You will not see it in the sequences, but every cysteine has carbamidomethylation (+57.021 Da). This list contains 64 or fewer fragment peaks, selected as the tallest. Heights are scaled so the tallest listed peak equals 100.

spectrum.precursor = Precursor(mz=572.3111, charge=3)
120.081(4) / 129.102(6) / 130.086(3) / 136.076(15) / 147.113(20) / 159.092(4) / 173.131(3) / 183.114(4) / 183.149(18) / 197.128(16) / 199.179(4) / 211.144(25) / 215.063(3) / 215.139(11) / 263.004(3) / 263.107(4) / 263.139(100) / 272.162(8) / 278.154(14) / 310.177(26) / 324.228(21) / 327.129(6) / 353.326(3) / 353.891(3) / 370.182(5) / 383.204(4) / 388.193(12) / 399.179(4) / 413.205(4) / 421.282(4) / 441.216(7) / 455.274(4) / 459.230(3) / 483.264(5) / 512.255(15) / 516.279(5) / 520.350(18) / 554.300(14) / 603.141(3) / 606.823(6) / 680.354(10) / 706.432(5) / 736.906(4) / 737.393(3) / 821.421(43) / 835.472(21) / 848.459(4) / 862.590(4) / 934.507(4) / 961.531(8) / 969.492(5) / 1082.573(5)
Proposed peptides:
#1 ELIFNHLTENIIMK (0.99)
Mods: none | Calculated monoisotopic mass: 1713.9124 Da | Explained intensity: 16% | Bond coverage: 7 of 13 | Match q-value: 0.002 | Protein match: Probable E3 ubiquitin-protein ligase HERC4 isoform X1 (LOC113500446, A0A7E5W999)
Identified fragments: 120.081 F immonium; 129.102 y1-H2O; 130.086 y1-NH3; 147.113 y1; 215.139 a2; 278.154 y2; 606.823 y10^2+; 680.354 y11^2+; 736.906 y12^2+; 848.459 y7; 961.531 y8

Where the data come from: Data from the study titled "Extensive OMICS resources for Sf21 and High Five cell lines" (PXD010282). Species in the dataset: Spodoptera frugiperda and Trichoplusia ni. Sample details: strain: High Five; material: cells; extract: tryptic peptides, high pH reversed-phase prefractionated; method: MaxQuant Andromeda peak list, HCD FTMS. Peptides were generated by digestion with trypsin. The peak lists were processed by MaxQuant, which moves fragments of known charge to their 1+ m/z.